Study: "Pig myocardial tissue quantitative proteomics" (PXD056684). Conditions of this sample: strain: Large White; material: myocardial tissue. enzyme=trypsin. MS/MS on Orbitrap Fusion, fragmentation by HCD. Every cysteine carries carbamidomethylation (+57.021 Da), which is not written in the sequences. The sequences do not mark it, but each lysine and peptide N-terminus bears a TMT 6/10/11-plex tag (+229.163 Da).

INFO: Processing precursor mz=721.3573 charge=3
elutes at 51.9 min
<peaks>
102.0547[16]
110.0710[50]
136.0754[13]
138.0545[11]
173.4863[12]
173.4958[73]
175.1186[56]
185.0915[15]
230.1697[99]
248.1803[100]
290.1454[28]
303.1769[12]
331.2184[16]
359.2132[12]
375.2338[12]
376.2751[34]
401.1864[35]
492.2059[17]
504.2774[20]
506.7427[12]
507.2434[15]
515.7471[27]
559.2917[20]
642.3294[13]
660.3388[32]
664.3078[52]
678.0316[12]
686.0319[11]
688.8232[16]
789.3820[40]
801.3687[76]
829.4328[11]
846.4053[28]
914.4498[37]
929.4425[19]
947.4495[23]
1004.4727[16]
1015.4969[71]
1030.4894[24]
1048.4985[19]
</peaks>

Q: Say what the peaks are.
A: 175.1186 y1 +R; 375.2338 y3 +LS; 504.2774 y4 +E; 664.3078 y5 +C; 801.3687 y6 +H; 401.1864 y6++; 914.4498 y7 +L; 1015.4969 y8 +T; 359.2132 b1 +E; 559.2917 b3 +EA; 660.3388 b4 +T; 789.3820 b5 +E; 846.4053 b6 +G; 947.4495 b7 +T; 1048.4985 b8 +T; 642.3294 b4-H2O; 929.4425 b7-H2O; 1030.4894 b8-H2O; 331.2184 a1; 102.0547 immonium E; 110.0710 immonium H; 230.1697 tag ion

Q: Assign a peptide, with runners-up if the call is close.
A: EEATEGTTVTLHCELSR, probability 99%

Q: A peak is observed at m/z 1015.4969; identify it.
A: For m/z 1015.4969, the assignment is y8: the last 8 residues (TLHCELSR), charge 1+.

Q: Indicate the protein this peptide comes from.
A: non-specific serine/threonine protein kinase (A0A8D1NFF7), residues 3786 to 3802 (shared; other genes: 1).

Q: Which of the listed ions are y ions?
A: y1, y3, y4, y5, y6, y7 and y8.

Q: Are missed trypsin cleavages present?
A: It has none.